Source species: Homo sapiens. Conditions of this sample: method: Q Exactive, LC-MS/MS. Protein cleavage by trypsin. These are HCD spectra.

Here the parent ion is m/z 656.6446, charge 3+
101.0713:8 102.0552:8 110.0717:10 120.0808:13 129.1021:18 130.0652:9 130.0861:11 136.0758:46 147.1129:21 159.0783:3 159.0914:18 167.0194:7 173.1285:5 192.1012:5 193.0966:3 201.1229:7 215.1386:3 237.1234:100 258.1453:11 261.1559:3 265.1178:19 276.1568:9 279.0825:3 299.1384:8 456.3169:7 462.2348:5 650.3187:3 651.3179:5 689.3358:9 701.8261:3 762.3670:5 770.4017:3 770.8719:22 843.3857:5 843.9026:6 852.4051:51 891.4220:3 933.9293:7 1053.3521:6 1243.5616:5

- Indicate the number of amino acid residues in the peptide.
  15 residues long.

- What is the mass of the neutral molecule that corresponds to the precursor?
  In daltons, 1966.912, from (m/z − 1.00728) × 3.

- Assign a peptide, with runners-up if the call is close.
  TYYYNNRTLESTWEK
Confidence: firm, 99%
Runners-up: none

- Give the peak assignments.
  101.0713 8 none
102.0552 8 Imm-E
110.0717 10 none
120.0808 13 none
129.1021 18 y1-18
130.0652 9 none
130.0861 11 y1-17
136.0758 46 Imm-Y
147.1129 21 y1
159.0783 3 none
159.0914 18 Imm-W
167.0194 7 none
173.1285 5 none
192.1012 5 none
193.0966 3 none
201.1229 7 none
215.1386 3 internal-TL
237.1234 100 a2
258.1453 11 y2-18
261.1559 3 none
265.1178 19 b2
276.1568 9 y2
279.0825 3 none
299.1384 8 none
456.3169 7 none
462.2348 5 y3
650.3187 3 y5
651.3179 5 none
689.3358 9 y11(2+)
701.8261 3 none
762.3670 5 y12-17(2+)
770.4017 3 none
770.8719 22 y12(2+)
843.3857 5 none
843.9026 6 y13-17(2+)
852.4051 51 y13(2+)
891.4220 3 none
933.9293 7 y14(2+)
1053.3521 6 none
1243.5616 5 none

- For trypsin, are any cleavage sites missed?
  Yes; the enzyme missed 1, after R7.